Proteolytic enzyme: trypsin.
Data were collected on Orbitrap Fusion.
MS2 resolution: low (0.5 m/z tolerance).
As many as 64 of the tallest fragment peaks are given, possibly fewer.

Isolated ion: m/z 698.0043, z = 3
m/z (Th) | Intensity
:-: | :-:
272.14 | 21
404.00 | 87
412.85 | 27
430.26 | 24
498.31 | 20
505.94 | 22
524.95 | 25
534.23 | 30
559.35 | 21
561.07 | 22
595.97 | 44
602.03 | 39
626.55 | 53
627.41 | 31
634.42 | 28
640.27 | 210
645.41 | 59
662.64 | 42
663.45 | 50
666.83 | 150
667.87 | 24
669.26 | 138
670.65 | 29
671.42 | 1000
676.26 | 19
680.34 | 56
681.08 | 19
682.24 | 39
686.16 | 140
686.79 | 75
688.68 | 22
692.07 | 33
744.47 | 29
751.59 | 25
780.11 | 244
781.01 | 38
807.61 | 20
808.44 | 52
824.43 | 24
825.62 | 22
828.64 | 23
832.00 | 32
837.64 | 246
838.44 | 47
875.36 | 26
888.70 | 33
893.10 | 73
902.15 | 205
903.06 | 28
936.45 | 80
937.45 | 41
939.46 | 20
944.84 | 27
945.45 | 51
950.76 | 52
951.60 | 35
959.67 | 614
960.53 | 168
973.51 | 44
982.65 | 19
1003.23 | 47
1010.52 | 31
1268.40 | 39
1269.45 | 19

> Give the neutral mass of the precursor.
Result 2090.991 Da; calc: (m/z − 1.00728) × 3.

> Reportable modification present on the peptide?
None.

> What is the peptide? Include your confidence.
  SSDEDGLHLQADQHELLGK - 0.99

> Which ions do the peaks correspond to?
{"y17^2+": 959.67, "y15^2+": 837.64, "y14^2+": 780.11, "y17^3+": 640.27, "y16^2+": 902.15, "y12-H2O^2+ or b7-H2O": 686.16, "y18^3+": 669.26, "y18^2+": 1003.23, "b18^2+": 973.51, "b12": 1268.40, "b15^2+": 832.00, "y9": 1010.52, "b5": 534.23, "y13^2+": 751.59, "y4": 430.26, "y7": 824.43, "b3-H2O": 272.14, "y5": 559.35, "y8": 939.46, "b12 M+1": 1269.45}

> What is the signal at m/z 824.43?
The ion at m/z 824.43 is y7, corresponding to the last 7 residues (QHELLGK), charge 1+.